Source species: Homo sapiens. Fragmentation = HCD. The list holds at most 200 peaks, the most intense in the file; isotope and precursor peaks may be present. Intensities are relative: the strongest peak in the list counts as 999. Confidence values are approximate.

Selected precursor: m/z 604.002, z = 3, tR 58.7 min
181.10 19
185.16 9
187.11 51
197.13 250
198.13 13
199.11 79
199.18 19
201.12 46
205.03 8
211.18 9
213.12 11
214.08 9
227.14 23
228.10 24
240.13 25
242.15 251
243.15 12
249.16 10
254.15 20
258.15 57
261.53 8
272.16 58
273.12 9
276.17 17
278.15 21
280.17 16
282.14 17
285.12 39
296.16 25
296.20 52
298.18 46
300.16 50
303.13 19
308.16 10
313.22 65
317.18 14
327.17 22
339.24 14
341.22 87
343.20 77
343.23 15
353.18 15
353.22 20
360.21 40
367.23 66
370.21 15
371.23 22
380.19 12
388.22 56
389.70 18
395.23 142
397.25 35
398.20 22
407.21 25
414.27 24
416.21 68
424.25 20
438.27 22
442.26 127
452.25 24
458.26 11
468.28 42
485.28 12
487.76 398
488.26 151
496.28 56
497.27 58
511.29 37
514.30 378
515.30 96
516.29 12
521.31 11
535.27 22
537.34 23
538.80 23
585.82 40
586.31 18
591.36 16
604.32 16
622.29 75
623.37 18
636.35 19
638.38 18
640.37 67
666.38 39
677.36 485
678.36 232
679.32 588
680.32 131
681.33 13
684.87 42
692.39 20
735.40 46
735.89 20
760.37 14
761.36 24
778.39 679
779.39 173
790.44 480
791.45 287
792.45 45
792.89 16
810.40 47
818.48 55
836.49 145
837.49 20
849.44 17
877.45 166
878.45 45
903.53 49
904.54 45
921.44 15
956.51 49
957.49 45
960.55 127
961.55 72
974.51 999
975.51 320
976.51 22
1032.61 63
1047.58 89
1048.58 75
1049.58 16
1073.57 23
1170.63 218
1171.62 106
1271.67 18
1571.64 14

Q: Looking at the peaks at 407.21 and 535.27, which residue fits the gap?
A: Between the peaks lies a gap of 128.06, matching glutamine (Q), for which the residue mass is 128.06.

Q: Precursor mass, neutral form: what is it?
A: Multiplying (m/z − 1.00728) by 3 gives a neutral mass of 1808.984 Da.

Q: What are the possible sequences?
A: GLAVTPTPVPVVGSQMTR - 99%

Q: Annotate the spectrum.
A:
276.17,y2
407.21,y3
535.27,y4
622.29,y5
679.32,y6
778.39,y7
389.70,y7 2+
877.45,y8
974.51,y9
487.76,y9 2+
1073.57,y10
1170.63,y11
585.82,y11 2+
1271.67,y12
636.35,y12 2+
684.87,y13 2+
735.40,y14 2+
242.15,b3
341.22,b4
442.26,b5
640.37,b7
836.49,b9
1032.61,b11
760.37,y7-H2O
761.36,y7-NH3
956.51,y9-H2O
957.49,y9-NH3
424.25,b5-H2O
521.31,b6-H2O
818.48,b9-H2O
313.22,a4
414.27,a5
181.10,int. TP-H2O
197.13,int. PV
199.11,int. TP
201.12,int. VT
254.15,int. AVT-H2O
272.16,int. AVT
273.12,int. GSQ
280.17,int. VTP-H2O
282.14,int. TPT-H2O
296.20,int. VPV
298.18,int. VTP
300.16,int. TPT
343.20,int. VVGS
353.22,int. PVVG
395.23,int. PTPV
198.13,int. PV isotope
243.15,b3 isotope
488.26,y9 2+ isotope
680.32,y6 isotope
681.33,y6 2nd isotope
735.89,y14 2+ isotope
779.39,y7 isotope
837.49,b9 isotope
878.45,y8 isotope
975.51,y9 isotope
976.51,y9 2nd isotope
1171.62,y11 isotope

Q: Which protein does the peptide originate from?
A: Splicing factor U2AF 65 kDa subunit (U2AF2, P26368), residues 129 to 146.

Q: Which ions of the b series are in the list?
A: b3, b4, b5, b7, b9 and b11.

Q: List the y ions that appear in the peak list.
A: y2, y3, y4, y5, y6, y7, y8, y9, y10, y11, y12, y13 and y14.